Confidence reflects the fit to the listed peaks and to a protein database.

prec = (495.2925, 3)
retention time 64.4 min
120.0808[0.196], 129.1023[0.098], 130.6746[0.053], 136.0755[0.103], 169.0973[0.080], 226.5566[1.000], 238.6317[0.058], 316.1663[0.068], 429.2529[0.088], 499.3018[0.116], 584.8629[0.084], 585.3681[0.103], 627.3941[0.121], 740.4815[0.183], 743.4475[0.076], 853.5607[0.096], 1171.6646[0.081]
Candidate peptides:
1) SDLPAFLIKPVQR | high
Mods: none
Molecular formula: C69H114N18O18
Monoisotopic mass: 1482.8558 Da
Precursor mass error: -0.1 ppm
Share of listed intensity explained: 41%
Order not shown by the fragments: S1-L3, P4-F6, P10-R13
Peaks accounted for:
120.0808[0.196] imm(F), 129.1023[0.098] ?, 130.6746[0.053] ?, 136.0755[0.103] ?, 169.0973[0.080] ?, 226.5566[1.000] ?, 238.6317[0.058] ?, 316.1663[0.068] internal PAF, 429.2529[0.088] internal LPAF, 499.3018[0.116] y4, 584.8629[0.084] y10(2+), 585.3681[0.103] y10(2+) iso1, 627.3941[0.121] y5, 740.4815[0.183] y6, 743.4475[0.076] ?, 853.5607[0.096] y7, 1171.6646[0.081] ?

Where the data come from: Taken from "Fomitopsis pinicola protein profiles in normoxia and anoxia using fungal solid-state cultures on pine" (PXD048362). The sample under study is from Fomitopsis pinicola. For digestion, trypsin was used. Instrument of acquisition: Orbitrap Exploris 480.